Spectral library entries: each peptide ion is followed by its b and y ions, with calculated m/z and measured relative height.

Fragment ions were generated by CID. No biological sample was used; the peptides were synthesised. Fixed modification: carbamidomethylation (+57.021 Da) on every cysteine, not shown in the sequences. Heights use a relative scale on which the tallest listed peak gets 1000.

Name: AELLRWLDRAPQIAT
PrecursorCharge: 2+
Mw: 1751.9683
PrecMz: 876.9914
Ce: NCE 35
mz: [304.19, 314.17, 427.26, 432.25, 436.24, 499.28, 529.30, 577.33, 583.36, 600.34, 612.85, 661.37, 663.87, 720.41, 725.40, 756.44, 769.44, 776.95, 781.94, 817.46, 841.47, 871.46, 882.52, 984.55, 997.55, 1153.65, 1170.63, 1224.68, 1321.74, 1326.73, 1439.81, 1449.80, 1552.90]
I: [2, 17, 11, 2, 4, 9, 41, 102, 77, 27, 42, 14, 35, 12, 110, 935, 71, 710, 81, 315, 19, 5, 35, 34, 1000, 43, 136, 27, 4, 1, 1, 2, 1]
annotation: ["y3", "b3", "b4", "y4", "y8++", "b8++", "y5", "b9++", "b5", "y6", "b10++", "b11++", "y11++", "y12++", "b12++", "y7", "b6", "y13++", "b13++", "b14++", "y14++", "y8", "b7", "y9", "b8", "b9", "y10", "b10", "b11", "y11", "y12", "b12", "y13"]

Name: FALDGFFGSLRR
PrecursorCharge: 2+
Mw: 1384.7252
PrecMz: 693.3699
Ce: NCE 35
mz: [219.11, 331.22, 332.20, 368.22, 441.75, 444.30, 447.22, 470.26, 504.25, 527.78, 531.34, 584.32, 588.36, 606.31, 619.84, 651.31, 735.43, 798.38, 855.40, 882.49, 939.52, 942.44, 1054.54, 1055.52, 1167.63, 1211.62, 1238.66]
I: [13, 5, 7, 9, 13, 7, 21, 1000, 8, 36, 6, 18, 21, 12, 16, 14, 14, 3, 2, 7, 14, 4, 3, 5, 2, 44, 7]
annotation: ["b2", "y2", "b3", "y6++", "y7++", "y3", "b4", "y8++", "b5", "y9++", "y4", "y10++", "y5", "b11++", "y11++", "b6", "y6", "b7", "b8", "y7", "y8", "b9", "y9", "b10", "y10", "b11", "y11"]

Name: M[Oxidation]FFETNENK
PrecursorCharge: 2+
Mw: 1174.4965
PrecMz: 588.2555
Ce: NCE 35
mz: [261.16, 295.11, 303.15, 367.67, 390.20, 441.20, 442.18, 504.24, 571.22, 605.29, 672.27, 734.33, 786.31, 881.40, 915.36, 1028.47, 1029.40]
I: [115, 434, 9, 5, 66, 55, 377, 193, 516, 455, 60, 679, 50, 1000, 111, 112, 97]
annotation: ["y2", "b2", "y5++", "y6++", "y3", "y7++", "b3", "y4", "b4", "y5", "b5", "y6", "b6", "y7", "b7", "y8", "b8"]

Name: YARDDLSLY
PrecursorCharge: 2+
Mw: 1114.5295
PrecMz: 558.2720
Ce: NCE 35
mz: [182.08, 235.11, 295.17, 311.14, 367.68, 382.20, 391.21, 411.19, 441.22, 467.74, 476.74, 495.28, 506.24, 610.31, 621.26, 725.34, 734.35, 821.38, 881.44, 934.46, 952.47]
I: [321, 11, 358, 5, 8, 74, 31, 35, 6, 479, 33, 24, 25, 6, 49, 7, 288, 742, 34, 1000, 15]
annotation: ["y1", "b2", "y2", "b5++", "b6++", "y3", "b3", "b7++", "y7++", "b8++", "y8++", "y4", "b4", "y5", "b5", "y6", "b6", "b7", "y7", "b8", "y8"]

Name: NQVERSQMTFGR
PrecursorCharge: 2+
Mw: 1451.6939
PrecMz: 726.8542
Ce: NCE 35
mz: [232.14, 243.11, 342.18, 370.18, 379.21, 471.22, 480.26, 487.23, 491.75, 556.27, 605.80, 611.29, 611.30, 627.32, 639.80, 669.83, 714.35, 739.36, 826.39, 842.41, 973.45, 982.49, 1074.50, 1111.53, 1210.60, 1221.57, 1278.59]
I: [84, 440, 211, 37, 190, 158, 295, 59, 1000, 145, 409, 338, 338, 385, 236, 245, 330, 309, 821, 233, 351, 98, 252, 56, 193, 135, 349]
annotation: ["y2", "b2", "b3", "y6++", "y3", "b4", "y4", "b8++", "y8++", "y9++", "y10++", "b10++", "y5", "b5", "b11++", "y11++", "b6", "y6", "y7", "b7", "b8", "y8", "b9", "y9", "y10", "b10", "b11"]

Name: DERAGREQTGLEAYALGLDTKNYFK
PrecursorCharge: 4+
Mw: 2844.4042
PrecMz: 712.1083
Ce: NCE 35
mz: [201.09, 229.12, 229.13, 233.80, 245.08, 286.15, 294.18, 305.82, 343.17, 343.52, 350.19, 400.22, 400.72, 401.18, 405.20, 407.69, 423.90, 448.22, 457.24, 458.23, 471.90, 472.22, 478.25, 514.77, 522.25, 526.25, 529.24, 543.28, 544.95, 549.93, 550.76, 571.29, 587.62, 599.83, 606.63, 607.30, 635.33, 635.35, 671.82, 678.02, 685.34, 699.38, 707.34, 716.88, 752.40, 759.05, 788.87, 792.07, 797.06, 800.43, 814.38, 815.75, 816.92, 824.39, 873.46, 880.93, 901.97, 909.44, 910.80, 915.46, 942.44, 952.49, 965.98, 1016.52, 1023.50, 1028.54, 1043.49, 1074.02, 1081.04, 1085.56, 1100.51, 1138.07, 1159.09, 1187.61, 1195.09, 1198.65, 1213.59, 1269.68, 1276.62, 1350.16, 1413.67, 1432.75, 1632.83, 1647.77, 1745.91]
I: [1, 4, 4, 1, 3, 9, 24, 3, 5, 5, 5, 2, 111, 111, 4, 6, 2, 4, 17, 51, 21, 21, 4, 48, 6, 11, 3, 166, 5, 42, 16, 85, 11, 117, 17, 39, 52, 52, 305, 10, 49, 71, 7, 6, 54, 46, 494, 53, 60, 90, 24, 71, 30, 1000, 21, 302, 44, 479, 150, 220, 9, 39, 164, 11, 224, 69, 2, 88, 3, 254, 3, 17, 1, 3, 4, 45, 1, 16, 2, 1, 1, 1, 1, 1, 1]
annotation: ["b3++", "b6+++", "y3++", "y5+++", "b2", "y4++", "y2", "y7+++", "b6++", "y8+++", "y5++", "y10+++", "y6++", "b3", "b11+++", "b7++", "y11+++", "b12+++", "y3", "y7++", "b13+++", "b4", "y12+++", "y8++", "b9++", "b14+++", "b5", "y9++", "y14+++", "b15+++", "b10++", "y4", "b16+++", "y10++", "b17+++", "b11++", "y17+++", "y11++", "b12++", "y18+++", "b6", "y5", "b13++", "y12++", "y13++", "b21+++", "b14++", "y21+++", "b22+++", "y6", "b7", "y22+++", "y14++", "b15++", "y15++", "b16++", "y16++", "b17++", "y24+++", "y7", "b8", "y17++", "b18++", "y18++", "b19++", "y8", "b9", "b20++", "y19++", "y9", "b10", "b21++", "y20++", "y21++", "b22++", "y10", "b11", "y11", "b23++", "b24++", "b13", "y12", "y14", "b15", "y15"]

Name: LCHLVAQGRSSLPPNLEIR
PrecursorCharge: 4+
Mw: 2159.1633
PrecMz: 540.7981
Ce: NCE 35
mz: [175.12, 206.09, 209.13, 265.67, 274.12, 288.20, 312.17, 345.86, 371.22, 403.88, 411.18, 411.72, 417.25, 419.74, 440.23, 441.57, 473.92, 476.28, 489.61, 506.27, 513.29, 518.28, 524.26, 530.33, 544.29, 546.31, 561.80, 563.32, 581.98, 584.00, 605.31, 623.33, 625.00, 629.69, 641.37, 644.37, 661.85, 669.88, 694.37, 710.38, 733.91, 741.43, 758.91, 769.43, 815.93, 822.43, 838.48, 872.47, 875.50, 879.45, 936.99, 951.56, 993.53, 1035.55, 1209.62, 1322.70]
I: [9, 1, 1, 21, 4, 46, 7, 2, 20, 15, 101, 58, 108, 424, 15, 70, 135, 15, 16, 48, 32, 21, 35, 110, 10, 1, 6, 13, 106, 9, 57, 17, 26, 14, 9, 86, 1000, 15, 9, 47, 11, 164, 4, 16, 125, 5, 14, 2, 1, 3, 1, 2, 2, 1, 1, 7]
annotation: ["y1", "b3++", "y3++", "y4++", "b2", "y2", "b5++", "b9+++", "y6++", "b11+++", "b3", "b7++", "y3", "y7++", "b8++", "b12+++", "b13+++", "y8++", "y13+++", "b14+++", "y14+++", "b9++", "b4", "y4", "b15+++", "y15+++", "b10++", "y10++", "b16+++", "y16+++", "b11++", "b5", "b17+++", "y17+++", "y11++", "y5", "b12++", "y12++", "b6", "b13++", "y13++", "y6", "b14++", "y14++", "b15++", "b7", "y7", "b16++", "y16++", "b8", "b17++", "y8", "b18++", "b9", "b11", "b12"]

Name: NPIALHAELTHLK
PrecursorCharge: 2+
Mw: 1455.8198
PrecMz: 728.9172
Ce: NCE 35
mz: [212.10, 260.20, 325.19, 359.21, 396.22, 397.26, 406.24, 480.27, 498.30, 509.31, 531.31, 566.83, 599.32, 611.39, 623.37, 646.37, 655.86, 671.90, 717.40, 740.43, 811.47, 846.45, 948.53, 959.53, 1060.58, 1061.61, 1132.65, 1197.64, 1245.73, 1310.72, 1342.78]
I: [18, 73, 151, 7, 305, 133, 11, 45, 194, 194, 57, 96, 690, 260, 362, 385, 749, 671, 303, 185, 612, 158, 1000, 288, 181, 710, 573, 144, 71, 91, 1]
annotation: ["b2", "y2", "b3", "b7++", "b4", "y3", "y7++", "b9++", "y4", "b5", "y9++", "y10++", "b11++", "y5", "y11++", "b6", "b12++", "y12++", "b7", "y6", "y7", "b8", "y8", "b9", "b10", "y9", "y10", "b11", "y11", "b12", "y12"]

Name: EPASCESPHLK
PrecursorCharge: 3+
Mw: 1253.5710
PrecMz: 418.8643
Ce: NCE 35
mz: [147.11, 199.13, 227.10, 247.66, 260.20, 291.17, 298.14, 355.70, 385.17, 435.71, 479.23, 494.31, 498.20, 514.75, 554.74, 563.27, 581.34, 674.24, 710.38, 870.41]
I: [8, 42, 63, 24, 6, 260, 52, 304, 8, 467, 1000, 14, 11, 808, 47, 8, 6, 2, 4, 2]
annotation: ["y1", "y3++", "b2", "y4++", "y2", "y5++", "b3", "y6++", "b4", "y7++", "y8++", "y4", "b9++", "y9++", "b10++", "y10++", "y5", "b6", "y6", "y7"]

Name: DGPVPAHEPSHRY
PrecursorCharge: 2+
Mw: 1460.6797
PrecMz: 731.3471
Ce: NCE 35
mz: [270.11, 338.18, 369.18, 394.69, 402.19, 463.22, 466.23, 475.24, 498.74, 537.27, 547.26, 562.27, 596.80, 640.81, 645.32, 659.33, 673.83, 674.33, 788.37, 803.37, 900.42, 925.43, 987.45, 996.46, 1093.52, 1124.51, 1192.59, 1289.64]
I: [17, 12, 11, 2, 1, 44, 15, 8, 9, 7, 471, 8, 10, 29, 31, 277, 1000, 1000, 78, 94, 2, 68, 4, 21, 284, 8, 8, 1]
annotation: ["b3", "y2", "b4", "y6++", "b8++", "y7++", "b5", "y3", "y8++", "b6", "y9++", "y4", "y10++", "b12++", "y11++", "y5", "y12++", "b7", "y6", "b8", "b9", "y7", "b10", "y8", "y9", "b11", "y10", "y11"]

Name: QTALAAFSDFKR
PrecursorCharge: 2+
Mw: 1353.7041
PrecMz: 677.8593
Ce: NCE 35
mz: [230.11, 301.15, 303.21, 400.21, 414.23, 435.73, 450.28, 471.25, 485.27, 527.79, 556.31, 563.31, 565.31, 613.83, 652.34, 703.38, 790.41, 799.41, 870.45, 905.44, 941.48, 1052.50, 1054.57, 1125.61, 1180.60, 1226.65]
I: [112, 103, 35, 234, 53, 41, 323, 131, 86, 68, 103, 335, 194, 117, 504, 32, 21, 933, 1000, 74, 846, 30, 280, 252, 41, 22]
annotation: ["b2", "b3", "y2", "y6++", "b4", "y7++", "y3", "y8++", "b5", "y9++", "b6", "y10++", "y4", "y11++", "y5", "b7", "b8", "y6", "y7", "b9", "y8", "b10", "y9", "y10", "b11", "y11"]

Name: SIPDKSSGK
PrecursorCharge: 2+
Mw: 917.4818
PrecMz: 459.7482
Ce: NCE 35
mz: [147.11, 189.60, 201.12, 204.13, 253.65, 271.15, 291.17, 298.18, 311.16, 358.18, 359.69, 378.20, 413.20, 416.23, 506.29, 541.30, 621.32, 628.33, 715.36, 718.37, 772.38, 831.46]
I: [2, 1, 67, 2, 1, 1, 1, 2, 1, 7, 1000, 7, 4, 7, 18, 3, 11, 1, 5, 423, 3, 1]
annotation: ["y1", "y4++", "b2", "y2", "y5++", "b5++", "y3", "b3", "y6++", "b7++", "y7++", "y4", "b4", "y8++", "y5", "b5", "y6", "b6", "b7", "y7", "b8", "y8"]